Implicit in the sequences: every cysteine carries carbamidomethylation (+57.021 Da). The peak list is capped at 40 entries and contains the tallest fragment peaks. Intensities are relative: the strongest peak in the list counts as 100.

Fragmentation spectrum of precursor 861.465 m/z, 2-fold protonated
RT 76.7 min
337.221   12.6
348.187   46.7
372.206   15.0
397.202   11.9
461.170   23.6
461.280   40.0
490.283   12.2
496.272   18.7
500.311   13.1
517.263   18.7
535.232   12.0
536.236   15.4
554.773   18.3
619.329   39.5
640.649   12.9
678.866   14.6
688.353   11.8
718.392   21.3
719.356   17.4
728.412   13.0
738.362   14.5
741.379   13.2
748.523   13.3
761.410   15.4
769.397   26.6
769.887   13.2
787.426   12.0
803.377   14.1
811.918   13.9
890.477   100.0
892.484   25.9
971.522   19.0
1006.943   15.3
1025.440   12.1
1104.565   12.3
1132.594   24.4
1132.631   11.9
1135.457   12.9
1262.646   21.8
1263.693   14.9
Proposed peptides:
1. AIYLEELTAVELTEK - 99%
Modified residues: none | Intensity explained: 40% | Bond coverage: 8 of 14 | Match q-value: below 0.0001 | Taxon: Homo sapiens | Observed mass: 1720.915 Da | Cleavage: one end was not made by the enzyme
Peak assignments:
348.187: b3+
490.283: y4+
535.232: internal YLEE
619.329: y5+
678.866: y12-H2O++
718.392: y6+
719.356: b6+
769.397: y13++
890.477: y8+
1132.594: y10+

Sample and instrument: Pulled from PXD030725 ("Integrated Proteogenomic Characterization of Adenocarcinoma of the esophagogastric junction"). Species of origin: Homo sapiens. Recorded for this sample: material: esophagogastric junction tissue. The protease here was trypsin. The mass spectrometer used for acquisition was autoflex.